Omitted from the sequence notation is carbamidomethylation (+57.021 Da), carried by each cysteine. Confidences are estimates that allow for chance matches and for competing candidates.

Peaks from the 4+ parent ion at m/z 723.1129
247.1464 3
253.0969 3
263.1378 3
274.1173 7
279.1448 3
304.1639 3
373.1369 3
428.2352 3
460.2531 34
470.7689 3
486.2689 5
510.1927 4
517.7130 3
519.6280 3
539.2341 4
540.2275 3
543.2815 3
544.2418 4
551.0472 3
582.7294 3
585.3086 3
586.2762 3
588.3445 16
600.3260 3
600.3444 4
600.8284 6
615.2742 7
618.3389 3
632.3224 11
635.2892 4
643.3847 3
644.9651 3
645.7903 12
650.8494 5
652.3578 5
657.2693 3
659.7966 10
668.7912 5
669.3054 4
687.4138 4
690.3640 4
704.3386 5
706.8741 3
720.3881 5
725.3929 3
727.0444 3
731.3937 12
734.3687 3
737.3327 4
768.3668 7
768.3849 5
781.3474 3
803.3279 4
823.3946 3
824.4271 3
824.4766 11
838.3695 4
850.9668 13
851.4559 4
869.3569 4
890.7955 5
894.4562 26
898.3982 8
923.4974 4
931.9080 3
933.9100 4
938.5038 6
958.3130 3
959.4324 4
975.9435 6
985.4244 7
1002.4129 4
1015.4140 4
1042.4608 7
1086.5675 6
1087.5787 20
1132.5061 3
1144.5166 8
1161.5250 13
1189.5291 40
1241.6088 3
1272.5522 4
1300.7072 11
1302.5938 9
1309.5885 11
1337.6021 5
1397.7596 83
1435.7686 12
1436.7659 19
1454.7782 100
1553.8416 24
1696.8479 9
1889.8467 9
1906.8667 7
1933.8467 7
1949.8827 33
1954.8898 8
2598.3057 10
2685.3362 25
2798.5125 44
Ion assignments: 460.2531 is y4; 588.3445 is y5 +K; 687.4138 is y6 +V; 824.4766 is y7 +H; 1086.5675 is y9 +FD; 600.3260 is y10²⁺ +L; 1300.7072 is y11 +T; 650.8494 is y11²⁺; 1397.7596 is y12 +P; 1454.7782 is y13 +G; 1553.8416 is y14 +V; 850.9668 is y15²⁺ +F; 2598.3057 is y23; 2685.3362 is y24 +S; 985.4244 is b9; 1042.4608 is b10 +G; 1189.5291 is b11 +F; 668.7912 is b12²⁺ +F; 690.3640 is y12-H2O²⁺; 1436.7659 is y13-H2O; 274.1173 is b3-H2O; 838.3695 is b8-H2O; 659.7966 is b12-H2O²⁺; 1161.5250 is a11; 304.1639 is int(FVG)
Proposed sequence: GFSLQGHEEGFFVGPTLFDHVKPTSR (confidence 99%)
PTMs: none
Molecular formula: C133H193N35O38
Theoretical neutral mass: 2888.4246 Da
Mass error: -0.7 ppm
Backbone bonds with an ion: 15 of 25
Precursor neutral mass: 2888.422 Da

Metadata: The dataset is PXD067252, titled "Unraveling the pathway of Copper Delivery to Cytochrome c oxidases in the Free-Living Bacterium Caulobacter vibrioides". Derived from Caulobacter vibrioides NA1000. Sample conditions: strain: NA1000; material: whole cells. The sample was digested using trypsin. Measured on timsTOF Pro.